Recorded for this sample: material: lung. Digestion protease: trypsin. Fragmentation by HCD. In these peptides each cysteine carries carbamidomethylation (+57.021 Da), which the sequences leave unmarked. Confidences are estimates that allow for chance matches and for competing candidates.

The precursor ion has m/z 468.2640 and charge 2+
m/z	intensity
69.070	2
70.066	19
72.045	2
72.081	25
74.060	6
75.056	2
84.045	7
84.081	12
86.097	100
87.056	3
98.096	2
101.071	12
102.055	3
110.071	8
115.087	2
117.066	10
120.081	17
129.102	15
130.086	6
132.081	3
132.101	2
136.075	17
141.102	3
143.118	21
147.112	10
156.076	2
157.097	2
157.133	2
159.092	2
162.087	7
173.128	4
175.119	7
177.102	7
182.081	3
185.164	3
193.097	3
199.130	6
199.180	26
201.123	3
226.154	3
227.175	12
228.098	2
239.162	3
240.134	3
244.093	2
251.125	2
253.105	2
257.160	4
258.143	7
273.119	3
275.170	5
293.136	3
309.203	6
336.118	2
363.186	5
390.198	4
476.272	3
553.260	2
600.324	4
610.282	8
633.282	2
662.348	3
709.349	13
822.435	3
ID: ILVGYDQK
ID confidence: 99%
Monoisotopic mass: 934.5124 Da | Precursor error: +1.1 ppm | Intensity explained: 60% | Bonds covered: 7 of 7 | Specificity: one end was not made by the enzyme | Residues the ladder does not order: none
Assigned peaks:
* 72.081 = immonium V
* 84.045 = immonium Q-NH3
* 84.081 = immonium K-NH3
* 86.097 = immonium L/I
* 101.071 = immonium Q
* 129.102 = y_1-H2O
* 130.086 = y_1-NH3
* 136.075 = immonium Y
* 147.112 = y_1
* 157.097 = int VG
* 199.180 = a_2
* 227.175 = b_2
* 244.093 = int DQ
* 257.160 = y_2-H2O
* 258.143 = y_2-NH3
* 275.170 = y_2
* 336.118 = int GYD
* 390.198 = y_3
* 553.260 = y_4
* 610.282 = y_5
* 709.349 = y_6
* 822.435 = y_7